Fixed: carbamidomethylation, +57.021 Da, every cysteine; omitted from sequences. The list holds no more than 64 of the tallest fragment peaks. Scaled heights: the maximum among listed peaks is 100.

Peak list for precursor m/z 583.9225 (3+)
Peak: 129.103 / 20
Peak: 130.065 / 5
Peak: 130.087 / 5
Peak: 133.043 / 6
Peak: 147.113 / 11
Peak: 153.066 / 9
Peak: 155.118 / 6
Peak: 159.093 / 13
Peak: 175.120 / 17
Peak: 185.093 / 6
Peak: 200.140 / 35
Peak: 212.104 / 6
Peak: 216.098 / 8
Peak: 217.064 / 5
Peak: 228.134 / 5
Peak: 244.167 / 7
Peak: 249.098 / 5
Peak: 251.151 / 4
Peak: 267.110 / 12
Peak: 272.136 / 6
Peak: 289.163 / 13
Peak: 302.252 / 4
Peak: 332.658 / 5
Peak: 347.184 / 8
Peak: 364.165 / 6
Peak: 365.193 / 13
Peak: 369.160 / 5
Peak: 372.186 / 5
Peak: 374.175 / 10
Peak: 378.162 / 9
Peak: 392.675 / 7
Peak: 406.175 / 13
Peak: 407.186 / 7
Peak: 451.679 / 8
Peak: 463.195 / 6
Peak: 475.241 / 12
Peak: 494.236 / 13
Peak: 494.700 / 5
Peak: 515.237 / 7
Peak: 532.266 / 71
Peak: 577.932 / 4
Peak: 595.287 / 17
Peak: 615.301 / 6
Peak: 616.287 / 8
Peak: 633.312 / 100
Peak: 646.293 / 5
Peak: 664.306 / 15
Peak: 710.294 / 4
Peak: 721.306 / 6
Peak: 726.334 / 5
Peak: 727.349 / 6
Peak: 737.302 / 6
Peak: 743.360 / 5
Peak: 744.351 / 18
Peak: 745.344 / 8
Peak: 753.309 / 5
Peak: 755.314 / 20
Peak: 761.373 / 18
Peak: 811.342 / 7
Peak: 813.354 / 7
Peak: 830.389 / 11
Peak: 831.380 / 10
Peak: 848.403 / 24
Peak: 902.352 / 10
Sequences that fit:
* NIHETCM(ox)SQTGWNR (0.99)
PTMs: oxidation on M7; Calculated monoisotopic mass: 1748.7359 Da; Backbone bonds with an ion: 12 of 13; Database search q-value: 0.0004; Observed mass: 1748.746 Da
Annotated peaks: y1 = 175.120, y2 = 289.163, y3 = 475.241, y4 = 532.266, y5 = 633.312, y6 = 761.373, y7 = 848.403, b2 = 228.134, b3 = 365.193, b4 = 494.236, b5 = 595.287, b6 = 755.314, b6++ = 378.162, b7 = 902.352, b7++ = 451.679, y2-NH3 = 272.136, y4-NH3 = 515.237, y5-H2O = 615.301, y5-NH3 = 616.287, y6-H2O = 743.360, y6-NH3 = 744.351, y6-H2O++ = 372.186, y7-H2O = 830.389, y7-NH3 = 831.380, y12-NH3++ = 753.309, b3-H2O = 347.184, b6-H2O = 737.302, b6-H2O++ = 369.160, a2 = 200.140, int SQ = 216.098, int HE-H2O = 249.098, int IH = 251.151, int HE = 267.110, C(cam) immonium = 133.043, W immonium = 159.093

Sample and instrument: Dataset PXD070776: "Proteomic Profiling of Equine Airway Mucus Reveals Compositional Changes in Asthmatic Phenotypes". Material from Equus caballus was analysed. Conditions of this sample: material: airway mucus from bronchoalveolar lavage fluid; extract: Alcian Blue precipitated mucus pellet, FASP tryptic digest. Digest: trypsin. Instrument and fragmentation method: Q Exactive HF, HCD.